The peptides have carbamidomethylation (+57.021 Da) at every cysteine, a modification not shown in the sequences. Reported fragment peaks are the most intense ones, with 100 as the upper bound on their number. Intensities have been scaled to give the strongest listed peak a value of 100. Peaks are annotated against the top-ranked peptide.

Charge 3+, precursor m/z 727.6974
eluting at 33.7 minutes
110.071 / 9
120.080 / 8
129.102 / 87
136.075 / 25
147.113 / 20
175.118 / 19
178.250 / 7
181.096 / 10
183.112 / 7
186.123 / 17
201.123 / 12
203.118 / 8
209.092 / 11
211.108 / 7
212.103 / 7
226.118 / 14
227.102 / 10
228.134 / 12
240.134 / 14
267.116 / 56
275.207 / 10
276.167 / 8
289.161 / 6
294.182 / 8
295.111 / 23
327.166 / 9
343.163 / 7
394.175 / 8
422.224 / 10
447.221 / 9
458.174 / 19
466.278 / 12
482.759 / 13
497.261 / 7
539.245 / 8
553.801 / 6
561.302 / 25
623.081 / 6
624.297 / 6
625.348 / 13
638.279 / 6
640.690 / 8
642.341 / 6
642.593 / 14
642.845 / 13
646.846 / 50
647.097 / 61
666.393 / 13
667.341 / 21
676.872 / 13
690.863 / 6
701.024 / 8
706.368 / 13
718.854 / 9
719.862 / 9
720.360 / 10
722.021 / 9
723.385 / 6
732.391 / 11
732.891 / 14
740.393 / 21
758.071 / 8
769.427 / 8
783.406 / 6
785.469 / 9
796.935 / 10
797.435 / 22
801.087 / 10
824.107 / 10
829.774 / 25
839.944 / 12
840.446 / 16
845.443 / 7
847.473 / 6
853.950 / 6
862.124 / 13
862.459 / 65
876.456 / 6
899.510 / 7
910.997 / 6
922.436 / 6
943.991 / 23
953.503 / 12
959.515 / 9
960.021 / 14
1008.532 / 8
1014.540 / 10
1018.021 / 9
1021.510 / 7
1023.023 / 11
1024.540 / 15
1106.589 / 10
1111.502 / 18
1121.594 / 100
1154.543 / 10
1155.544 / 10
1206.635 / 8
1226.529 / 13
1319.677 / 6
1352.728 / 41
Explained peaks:
147.113 y1
275.207 y2
785.469 y6
899.510 y7
1014.540 y8
1352.728 y11
676.872 y11(2+)
769.427 y13(2+)
862.459 y15(2+)
943.991 y16(2+)
295.111 b2
458.174 b3
129.102 y1-H2O
853.950 y15-NH3(2+)
394.175 b3-CH4SO
267.116 a2
706.368 prec-CH4SO(3+)
722.021 prec-NH3(3+)
343.163 internal-LDN
120.080 imm F
136.075 imm Y
Best match: M(+15.99)FYGEGKPQLDNPNWLKK 99%
Formula: C100H149N25O28S
Theoretical neutral mass: 2180.0725 Da
Precursor mass error: -1.0 ppm
Bonds covered: 9 of 17
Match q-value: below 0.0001
Measured neutral mass: 2180.070 Da

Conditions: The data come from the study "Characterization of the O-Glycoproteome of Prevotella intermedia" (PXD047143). Origin (species): Prevotella intermedia ATCC 25611 = DSM 20706. Recorded for this sample: strain: ATCC 25611. Enzyme used for proteolysis: trypsin. These spectra were measured on Orbitrap Fusion Lumos.